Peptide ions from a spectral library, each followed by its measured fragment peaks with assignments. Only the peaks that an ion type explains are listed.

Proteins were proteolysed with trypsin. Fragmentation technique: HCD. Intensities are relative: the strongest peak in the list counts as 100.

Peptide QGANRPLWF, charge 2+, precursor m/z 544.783
120.081	67.92 <F immonium>
159.092	100.00 <W immonium>
166.087	29.03 <y1+>
168.077	9.47 <b2-H2O+>
183.150	16.48 <int(PL-CO)>
211.145	10.46 <int(PL)>
352.167	7.76 <y2+>
360.203	9.70 <b7-H2O++>
439.246	7.57 <int(ANRP)>
462.247	9.58 <b8++>
510.244	18.26 <b5-NH3+>
535.782	41.92 <parent-H2O++>
709.415	8.31 <a7+>
719.398	8.42 <b7-H2O+>
720.383	43.29 <b7-NH3+>
737.409	11.46 <b7+>
832.451	8.44 <y6+>
903.487	10.86 <y7+>
906.465	10.81 <b8-NH3+>
960.508	13.83 <y8+>
Chance of being right: 99%

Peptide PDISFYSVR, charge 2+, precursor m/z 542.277
120.081	100.00 <F immonium>
136.076	44.65 <Y immonium>
175.120	39.67 <y1+>
185.093	19.29 <a2+>
213.088	44.38 <b2+>
758.385	24.17 <y6+>
871.473	14.22 <y7+>
986.498	18.54 <y8+>
Chance of being right: 98%